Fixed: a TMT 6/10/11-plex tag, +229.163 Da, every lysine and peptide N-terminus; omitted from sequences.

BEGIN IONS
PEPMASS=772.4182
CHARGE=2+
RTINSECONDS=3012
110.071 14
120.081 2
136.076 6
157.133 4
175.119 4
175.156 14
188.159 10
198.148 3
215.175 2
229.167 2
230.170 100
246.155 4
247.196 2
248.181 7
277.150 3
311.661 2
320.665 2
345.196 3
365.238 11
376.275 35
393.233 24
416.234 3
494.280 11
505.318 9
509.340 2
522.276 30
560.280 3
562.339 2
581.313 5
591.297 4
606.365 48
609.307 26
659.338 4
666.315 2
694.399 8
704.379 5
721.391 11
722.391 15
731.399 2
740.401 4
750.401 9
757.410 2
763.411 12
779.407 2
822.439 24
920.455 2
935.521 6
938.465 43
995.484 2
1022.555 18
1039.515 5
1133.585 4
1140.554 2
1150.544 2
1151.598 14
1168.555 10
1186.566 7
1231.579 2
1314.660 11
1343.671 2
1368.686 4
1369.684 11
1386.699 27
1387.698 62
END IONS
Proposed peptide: YESITDTQ(+0.98)K 0.99
Elemental formula: C62[13C]8H112N12[15N]2O24; Explained intensity: 67%; Backbone bonds with an ion: 8 of 8; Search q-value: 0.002; Order not fixed by the main ion series: none
Assignments:
* 230.170 = tag ion
* 606.365 = y3+
* 938.465 = b6+
* 376.275 = y1+
* 522.276 = b2+
* 609.307 = b3+
* 393.233 = b1+
* 822.439 = y5+
* 1022.555 = y7+
* 722.391 = b4+
* 1151.598 = y8+
* 763.411 = precursor-H2O++
* 721.391 = y4+
* 365.238 = a1+
* 494.280 = a2+
* 1168.555 = b8+
* 505.318 = y2+
* 694.399 = a4+
* 136.076 = Imm-Y
* 935.521 = y6+
* 1039.515 = b7+
* 581.313 = a3+
* 704.379 = b4-H2O+
* 1133.585 = y8-H2O+
* 591.297 = b3-H2O+
* 920.455 = b6-H2O+
* 1140.554 = a8+
* 1150.544 = b8-H2O+

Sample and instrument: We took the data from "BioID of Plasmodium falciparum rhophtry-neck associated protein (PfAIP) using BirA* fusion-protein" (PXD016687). The sample material stems from Plasmodium falciparum. Sample details: material: schizont-infected erythrocytes; genotype: PfAIP-2xFKBP-GFP with mCherry-FRB-BirA* ligase; extract: streptavidin enrichment of biotinylated proteins; method: TMT labelling, nanoLC-MS/MS Q Exactive Plus, positive DDA; mixed samples: rapalog-treated and untreated. The peptides come from proteins digested with trypsin.